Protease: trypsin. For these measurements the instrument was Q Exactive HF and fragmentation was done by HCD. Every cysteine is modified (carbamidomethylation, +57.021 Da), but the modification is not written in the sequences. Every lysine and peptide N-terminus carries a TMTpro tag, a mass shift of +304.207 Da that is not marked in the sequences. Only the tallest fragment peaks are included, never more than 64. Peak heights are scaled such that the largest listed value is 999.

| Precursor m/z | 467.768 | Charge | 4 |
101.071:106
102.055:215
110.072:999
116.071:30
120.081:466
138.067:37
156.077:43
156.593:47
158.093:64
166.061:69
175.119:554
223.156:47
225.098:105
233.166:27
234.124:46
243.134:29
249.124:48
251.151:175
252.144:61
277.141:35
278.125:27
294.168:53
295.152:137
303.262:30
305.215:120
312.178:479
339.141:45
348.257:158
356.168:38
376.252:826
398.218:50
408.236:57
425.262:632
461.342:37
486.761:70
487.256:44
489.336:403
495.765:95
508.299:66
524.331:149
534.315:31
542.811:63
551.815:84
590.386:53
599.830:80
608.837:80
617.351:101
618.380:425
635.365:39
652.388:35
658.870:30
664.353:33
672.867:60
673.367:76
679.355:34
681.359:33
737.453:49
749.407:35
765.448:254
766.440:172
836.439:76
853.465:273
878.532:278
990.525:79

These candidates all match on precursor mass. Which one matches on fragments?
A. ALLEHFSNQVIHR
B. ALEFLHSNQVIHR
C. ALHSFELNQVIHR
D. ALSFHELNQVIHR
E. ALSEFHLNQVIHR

Final answer: B, ALEFLHSNQVIHR.

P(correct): 0.99
Marked peaks: 175.119: y1 | 312.178: y2 | 156.593: y2++ | 425.262: y3 | 524.331: y4 | 652.388: y5 | 766.440: y6 | 853.465: y7 | 990.525: y8 | 495.765: y8++ | 376.252: b1 | 489.336: b2 | 618.380: b3 | 765.448: b4 | 878.532: b5 | 508.299: b6++ | 551.815: b7++ | 608.837: b8++ | 672.867: b9++ | 158.093: y1-NH3 | 294.168: y2-H2O | 295.152: y2-NH3 | 408.236: y3-NH3 | 635.365: y5-NH3 | 749.407: y6-NH3 | 836.439: y7-NH3 | 486.761: y8-H2O++ | 487.256: y8-NH3++ | 681.359: y11-H2O++ | 542.811: b7-H2O++ | 599.830: b8-H2O++ | 664.353: b9-NH3++ | 348.257: a1 | 461.342: a2 | 590.386: a3 | 737.453: a4 | 223.156: LH-CO internal | 225.098: HS internal | 243.134: LE internal | 251.151: LH internal | 339.141: HSN internal | 398.218: FLH internal | 101.071: imm. Q | 102.055: imm. E | 110.072: imm. H | 120.081: imm. F | 305.215: cleaved tag | 673.367: b9++ isotope